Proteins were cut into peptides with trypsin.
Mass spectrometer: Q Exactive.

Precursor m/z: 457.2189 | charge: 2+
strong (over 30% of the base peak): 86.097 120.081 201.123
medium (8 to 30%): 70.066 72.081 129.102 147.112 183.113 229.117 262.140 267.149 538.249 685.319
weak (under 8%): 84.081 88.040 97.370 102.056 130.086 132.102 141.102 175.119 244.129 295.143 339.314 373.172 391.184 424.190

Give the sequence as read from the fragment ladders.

Neutral mass 912.423 Da (precursor m/z 457.2189, 2+).

Stepping through the y ions from the C-terminus, beginning from water plus a proton (19.018):
y1 147.112: +128.094 = K
y2 262.140: +115.028 = D
y3 391.184: +129.044 = E
y4 538.249: +147.065 = F
y5 685.319: +147.070 = F
Last y ion to whole peptide (MH+): 228.11 = a gap that could be D + L/I, or E + V, or M + P

These steps get as far as <228.11>FFEDK, leaving the gaps open.

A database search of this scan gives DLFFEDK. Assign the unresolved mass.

228.11: DL, 228.111 by calculation
Peptide mass: 912.423 Da (calculated).

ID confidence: firm
Fragment matches: 201.123 (a2), 86.097 (immonium L/I), 120.081 (immonium F), 262.140 (y2), 685.319 (y5), 229.117 (b2), 538.249 (y4), 147.112 (y1), 267.149 (FF-CO internal), 129.102 (y1-H2O), 84.081 (immonium K-NH3), 373.172 (y3-H2O), 88.040 (a1), 130.086 (y1-NH3), 295.143 (FF internal), 244.129 (y2-H2O), 391.184 (y3), 102.056 (immonium E)